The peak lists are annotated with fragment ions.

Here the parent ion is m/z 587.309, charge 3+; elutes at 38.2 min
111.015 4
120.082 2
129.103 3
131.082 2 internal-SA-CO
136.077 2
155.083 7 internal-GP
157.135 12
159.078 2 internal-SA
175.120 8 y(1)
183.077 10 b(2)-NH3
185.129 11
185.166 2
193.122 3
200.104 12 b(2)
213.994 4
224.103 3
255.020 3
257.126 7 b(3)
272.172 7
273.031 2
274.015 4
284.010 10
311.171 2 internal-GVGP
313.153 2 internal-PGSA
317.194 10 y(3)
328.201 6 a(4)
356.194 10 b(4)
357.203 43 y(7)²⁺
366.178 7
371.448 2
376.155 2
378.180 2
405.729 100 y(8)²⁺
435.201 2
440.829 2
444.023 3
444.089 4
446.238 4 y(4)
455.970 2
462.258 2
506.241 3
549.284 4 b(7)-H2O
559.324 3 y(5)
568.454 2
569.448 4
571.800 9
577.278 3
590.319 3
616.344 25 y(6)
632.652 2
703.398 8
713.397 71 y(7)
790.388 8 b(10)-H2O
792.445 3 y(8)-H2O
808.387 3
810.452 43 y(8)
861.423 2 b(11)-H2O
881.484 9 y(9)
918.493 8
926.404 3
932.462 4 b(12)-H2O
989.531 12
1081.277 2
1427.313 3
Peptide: AQGVGPGPGSAAPPGLEAAR
Reliability: near certain
Also possible: n/a
Modifications: none; Molecular formula: C75H122N24O25; Calculated mass: 1758.9013 Da; Explained intensity: 71%; Cleavages seen: 11 of 19; Observed mass: 1758.905 Da

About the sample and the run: The biological material was derived from Homo sapiens. Fragmentation = HCD.